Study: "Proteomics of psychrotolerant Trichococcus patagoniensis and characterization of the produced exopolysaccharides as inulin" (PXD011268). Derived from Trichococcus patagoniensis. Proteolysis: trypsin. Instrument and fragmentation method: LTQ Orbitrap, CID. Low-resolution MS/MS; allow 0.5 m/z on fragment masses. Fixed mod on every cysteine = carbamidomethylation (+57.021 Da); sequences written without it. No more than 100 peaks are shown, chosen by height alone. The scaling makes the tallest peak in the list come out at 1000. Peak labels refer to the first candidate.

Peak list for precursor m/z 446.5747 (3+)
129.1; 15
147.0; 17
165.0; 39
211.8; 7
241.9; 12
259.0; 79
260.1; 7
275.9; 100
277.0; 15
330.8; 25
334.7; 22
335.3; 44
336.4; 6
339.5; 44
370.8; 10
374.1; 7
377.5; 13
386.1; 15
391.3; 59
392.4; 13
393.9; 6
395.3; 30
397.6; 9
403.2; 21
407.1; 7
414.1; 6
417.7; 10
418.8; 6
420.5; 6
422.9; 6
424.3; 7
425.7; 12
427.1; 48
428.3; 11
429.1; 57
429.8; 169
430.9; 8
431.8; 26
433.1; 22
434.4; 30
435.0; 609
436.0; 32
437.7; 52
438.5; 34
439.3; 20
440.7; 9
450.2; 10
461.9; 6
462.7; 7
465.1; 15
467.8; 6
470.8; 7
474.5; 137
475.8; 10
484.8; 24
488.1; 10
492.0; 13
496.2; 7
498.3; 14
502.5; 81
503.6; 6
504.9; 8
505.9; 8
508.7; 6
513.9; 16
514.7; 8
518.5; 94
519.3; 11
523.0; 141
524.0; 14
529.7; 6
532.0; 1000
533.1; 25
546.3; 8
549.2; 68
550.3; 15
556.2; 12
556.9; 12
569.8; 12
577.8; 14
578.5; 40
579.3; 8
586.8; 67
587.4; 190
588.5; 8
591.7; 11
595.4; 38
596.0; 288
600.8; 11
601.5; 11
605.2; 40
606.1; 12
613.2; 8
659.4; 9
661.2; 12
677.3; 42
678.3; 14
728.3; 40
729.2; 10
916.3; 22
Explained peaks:
m/z 259.0: b2-NH3
m/z 275.9: b2
m/z 339.5: y6^2+
m/z 391.3: b3
m/z 392.4: b3 13C
m/z 395.3: b7^2+
m/z 403.2: y7^2+
m/z 429.8: y8-H2O^2+
m/z 474.5: y9^2+
m/z 502.5: b9^2+
m/z 523.0: y10-H2O^2+
m/z 532.0: y10^2+
m/z 549.2: y5
m/z 550.3: y5 13C
m/z 587.4: b11-H2O^2+ or y11-NH3^2+
m/z 596.0: y11^2+
m/z 677.3: y6
m/z 678.3: y6 13C
Call: FQDAAKKVDSTK
Confidence: firm
Modified residues: none
Matched intensity: 55%
Cleavages seen: 7 of 11
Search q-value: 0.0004
Taxon: Trichococcus patagoniensis
Precursor neutral mass: 1336.702 Da